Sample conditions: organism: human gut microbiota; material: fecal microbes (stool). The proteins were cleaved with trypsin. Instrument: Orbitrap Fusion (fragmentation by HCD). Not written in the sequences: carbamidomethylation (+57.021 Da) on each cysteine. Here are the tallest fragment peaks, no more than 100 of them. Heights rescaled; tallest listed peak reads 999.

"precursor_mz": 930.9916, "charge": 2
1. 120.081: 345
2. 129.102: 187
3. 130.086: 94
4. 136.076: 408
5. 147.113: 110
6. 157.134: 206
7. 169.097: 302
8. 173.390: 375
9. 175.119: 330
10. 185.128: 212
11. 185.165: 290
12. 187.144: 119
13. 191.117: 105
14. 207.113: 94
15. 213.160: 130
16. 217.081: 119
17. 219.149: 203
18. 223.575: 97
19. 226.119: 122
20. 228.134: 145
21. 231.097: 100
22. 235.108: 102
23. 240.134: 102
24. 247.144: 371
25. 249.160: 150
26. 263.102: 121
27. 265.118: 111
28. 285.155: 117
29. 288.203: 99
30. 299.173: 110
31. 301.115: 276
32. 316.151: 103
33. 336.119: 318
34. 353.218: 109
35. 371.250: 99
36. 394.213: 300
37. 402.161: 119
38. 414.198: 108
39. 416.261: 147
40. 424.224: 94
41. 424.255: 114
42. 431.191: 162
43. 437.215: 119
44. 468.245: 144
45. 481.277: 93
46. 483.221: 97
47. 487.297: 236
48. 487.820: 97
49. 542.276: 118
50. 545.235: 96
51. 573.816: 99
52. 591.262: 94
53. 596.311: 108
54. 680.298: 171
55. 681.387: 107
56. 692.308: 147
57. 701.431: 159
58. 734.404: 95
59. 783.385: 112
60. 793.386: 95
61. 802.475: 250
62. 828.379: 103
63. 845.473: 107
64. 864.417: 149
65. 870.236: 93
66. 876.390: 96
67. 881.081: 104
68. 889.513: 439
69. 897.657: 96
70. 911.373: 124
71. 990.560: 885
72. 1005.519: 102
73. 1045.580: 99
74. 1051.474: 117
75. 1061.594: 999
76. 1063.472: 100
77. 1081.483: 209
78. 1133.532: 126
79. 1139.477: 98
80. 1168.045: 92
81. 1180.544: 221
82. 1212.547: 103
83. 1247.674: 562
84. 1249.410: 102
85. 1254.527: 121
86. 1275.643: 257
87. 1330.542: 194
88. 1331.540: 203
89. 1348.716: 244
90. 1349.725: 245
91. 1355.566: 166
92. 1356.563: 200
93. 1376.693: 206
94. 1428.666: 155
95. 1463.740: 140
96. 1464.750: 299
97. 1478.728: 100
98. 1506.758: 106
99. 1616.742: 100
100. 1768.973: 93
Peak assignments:
y1 175.12
a2 185.17
b2 213.16
internal LGG 228.13
y2 288.20
internal LGGA 299.17
internal GGAD 301.12
y4 416.26
y5 487.30
y7 701.43
y8 802.48
y9 889.51
y10 990.56
y11 1061.59
y12 1247.67
y13 1348.72
y13 isotope 1349.73
y14 1463.74
ID: VLGGADTWATSTTLAGALR
Estimated confidence: very strong
Modified residues: none | Formula: C81H133N23O27 | Matched intensity: 32% | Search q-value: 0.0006 | Measured neutral mass: 1859.969 Da | Order not fixed by the main ion series: V1-L2, G3-A5, T13-L14, G16-A17